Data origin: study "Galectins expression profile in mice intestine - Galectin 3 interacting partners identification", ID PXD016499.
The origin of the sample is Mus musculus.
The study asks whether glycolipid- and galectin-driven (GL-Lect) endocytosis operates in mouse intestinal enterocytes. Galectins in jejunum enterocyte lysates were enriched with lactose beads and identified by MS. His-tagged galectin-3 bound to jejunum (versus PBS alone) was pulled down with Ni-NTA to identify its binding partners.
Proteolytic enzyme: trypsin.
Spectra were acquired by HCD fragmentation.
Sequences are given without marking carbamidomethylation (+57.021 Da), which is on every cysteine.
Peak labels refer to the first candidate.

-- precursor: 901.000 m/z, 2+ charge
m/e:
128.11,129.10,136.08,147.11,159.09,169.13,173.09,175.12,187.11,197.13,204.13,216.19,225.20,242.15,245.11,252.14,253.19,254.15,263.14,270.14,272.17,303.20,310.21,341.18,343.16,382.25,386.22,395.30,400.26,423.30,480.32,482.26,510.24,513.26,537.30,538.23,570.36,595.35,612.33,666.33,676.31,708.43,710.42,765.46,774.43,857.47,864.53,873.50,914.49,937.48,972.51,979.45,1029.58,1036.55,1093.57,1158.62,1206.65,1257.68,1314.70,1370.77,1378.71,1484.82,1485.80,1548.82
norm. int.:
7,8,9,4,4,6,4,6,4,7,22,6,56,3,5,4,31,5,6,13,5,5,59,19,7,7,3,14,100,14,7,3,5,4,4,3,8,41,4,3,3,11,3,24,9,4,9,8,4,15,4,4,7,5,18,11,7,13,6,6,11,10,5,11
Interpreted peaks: {"y1-H2O": 129.10, "Imm-Y": 136.08, "y1": 147.11, "int. PV-CO": 169.13, "y2-NH3": 187.11, "int. PV": 197.13, "y2": 204.13, "a2": 225.20, "b2": 253.19, "int. PVG": 254.15, "int. VY": 263.14, "y3": 303.20, "b3": 310.21, "int. GLGD": 343.16, "y4-H2O": 382.25, "a4": 395.30, "y4": 400.26, "b4": 423.30, "b5": 480.32, "y6": 570.36, "b6": 595.35, "b7": 708.43, "y8-CH4SO": 710.42, "b8": 765.46, "y8": 774.43, "b9": 864.53, "y9": 937.48, "y11-CH4SO": 1029.58, "y10": 1036.55, "y11": 1093.57, "y12": 1206.65, "y13-CH4SO": 1257.68, "y14-CH4SO": 1314.70, "y14": 1378.71, "y16-CH4SO": 1484.82, "y16": 1548.82}
Assignment: (+26)-ILGLGDLGVYGM(ox)GIPVGK
Probability correct: 90%
Modifications: an acetaldehyde adduct on the N-terminus and oxidation on M12; Calculated mass: 1799.9855 Da; Explained intensity: 79%; Bond coverage: 14 of 17; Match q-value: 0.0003; Neutral mass: 1799.985 Da; Order not fixed by the main ion series: I1-L2, G11-M12, G13-I14